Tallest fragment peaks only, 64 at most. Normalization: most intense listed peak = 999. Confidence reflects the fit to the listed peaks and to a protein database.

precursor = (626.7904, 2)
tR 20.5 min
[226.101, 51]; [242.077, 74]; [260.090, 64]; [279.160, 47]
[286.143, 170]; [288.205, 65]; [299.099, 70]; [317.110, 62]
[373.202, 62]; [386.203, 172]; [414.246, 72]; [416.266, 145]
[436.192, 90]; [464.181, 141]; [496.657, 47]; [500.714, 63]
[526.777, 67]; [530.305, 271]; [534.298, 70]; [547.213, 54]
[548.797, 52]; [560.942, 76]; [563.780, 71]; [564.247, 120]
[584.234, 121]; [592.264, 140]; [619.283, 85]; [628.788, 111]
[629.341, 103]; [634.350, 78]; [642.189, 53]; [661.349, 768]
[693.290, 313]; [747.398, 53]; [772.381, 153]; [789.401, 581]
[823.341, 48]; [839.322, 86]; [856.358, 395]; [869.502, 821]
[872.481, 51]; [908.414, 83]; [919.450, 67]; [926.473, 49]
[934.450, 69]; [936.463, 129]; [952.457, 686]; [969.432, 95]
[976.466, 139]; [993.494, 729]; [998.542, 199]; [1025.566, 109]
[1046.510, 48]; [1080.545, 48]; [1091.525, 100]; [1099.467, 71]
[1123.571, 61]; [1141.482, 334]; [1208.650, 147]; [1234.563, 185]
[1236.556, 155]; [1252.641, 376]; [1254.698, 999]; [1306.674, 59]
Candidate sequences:
1. [Carbamidomethyl]-DSGFQMNQLR (confidence 80%)
2. D[Carbamidomethyl]SGFQMNQLR (confidence 10%)
Positional isomers that this scan does not fully resolve.
Observed mass: 1251.566 Da
Fragment assignments (first sequence):
288.205	y2
416.266	y3
530.305	y4
661.349	y5
789.401	y6
936.463	y7
993.494	y8
1080.545	y9
260.090	b2
317.110	b3
464.181	b4
772.381	y6-NH3
919.450	y7-NH3
976.466	y8-NH3
242.077	b2-H2O
299.099	b3-H2O

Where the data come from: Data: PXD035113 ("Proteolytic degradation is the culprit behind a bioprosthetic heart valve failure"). The origin of the sample is Homo sapiens. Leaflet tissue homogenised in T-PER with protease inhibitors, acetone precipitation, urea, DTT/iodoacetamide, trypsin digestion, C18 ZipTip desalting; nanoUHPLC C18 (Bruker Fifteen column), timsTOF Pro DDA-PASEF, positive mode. Proteolysis was carried out with trypsin.